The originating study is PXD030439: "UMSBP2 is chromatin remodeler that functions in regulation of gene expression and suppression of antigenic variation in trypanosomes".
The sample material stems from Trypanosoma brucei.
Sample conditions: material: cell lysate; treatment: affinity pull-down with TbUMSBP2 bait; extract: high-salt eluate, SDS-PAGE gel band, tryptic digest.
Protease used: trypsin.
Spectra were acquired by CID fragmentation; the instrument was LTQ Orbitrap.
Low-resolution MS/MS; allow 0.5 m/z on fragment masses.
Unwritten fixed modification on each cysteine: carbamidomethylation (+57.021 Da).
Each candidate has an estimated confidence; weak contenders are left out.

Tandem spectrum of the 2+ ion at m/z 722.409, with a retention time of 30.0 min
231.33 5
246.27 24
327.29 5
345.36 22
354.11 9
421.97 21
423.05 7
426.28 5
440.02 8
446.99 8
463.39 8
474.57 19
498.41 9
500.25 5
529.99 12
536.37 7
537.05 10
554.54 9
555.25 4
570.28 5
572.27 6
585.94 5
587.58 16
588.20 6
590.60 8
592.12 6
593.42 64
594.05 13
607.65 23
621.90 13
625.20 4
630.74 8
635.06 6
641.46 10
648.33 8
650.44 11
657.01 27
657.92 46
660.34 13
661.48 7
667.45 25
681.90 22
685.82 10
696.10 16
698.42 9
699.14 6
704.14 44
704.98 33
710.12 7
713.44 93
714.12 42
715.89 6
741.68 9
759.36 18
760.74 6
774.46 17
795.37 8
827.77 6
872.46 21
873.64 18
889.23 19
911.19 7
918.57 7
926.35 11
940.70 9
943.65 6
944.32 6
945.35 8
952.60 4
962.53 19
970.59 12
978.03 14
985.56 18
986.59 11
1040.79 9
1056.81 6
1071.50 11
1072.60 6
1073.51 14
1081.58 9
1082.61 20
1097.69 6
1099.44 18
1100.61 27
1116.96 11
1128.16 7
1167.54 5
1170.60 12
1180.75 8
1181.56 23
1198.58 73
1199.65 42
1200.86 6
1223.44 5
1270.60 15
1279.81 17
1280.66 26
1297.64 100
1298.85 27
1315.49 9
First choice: EELSLIREEVVK [confident, 99%]
Monoisotopic mass: 1442.7981 Da
Backbone bonds with an ion: 10 of 11
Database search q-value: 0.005
Source protein: Pyruvate, phosphate dikinase (Tb11.02.4150, Q385E1)
Protein positions: 737-748
Precursor neutral mass: 1442.803 Da
What each peak is: y2 at 246.27 | y3 at 345.36 | y6 at 759.36 | y7 at 872.46 | y8 at 985.56 | y9(2+) at 537.05 | y10(2+) at 593.42 | y11(2+) at 657.92 | b5 at 572.27 | b8 at 970.59 | b9 at 1099.44 | b10 at 1198.58 | b11 at 1297.64 | y3-18 at 327.29 | b3-18 at 354.11 | b6-18 at 667.45 | b8-18 at 952.60 | b9-18 at 1081.58 | b9-17 at 1082.61 | b10-18 at 1180.75 | b10-17 at 1181.56 | b11-18 at 1279.81 | b11-17 at 1280.66 | precursor-18(2+) at 713.44 | y8 iso1 at 986.59 | b10 iso1 at 1199.65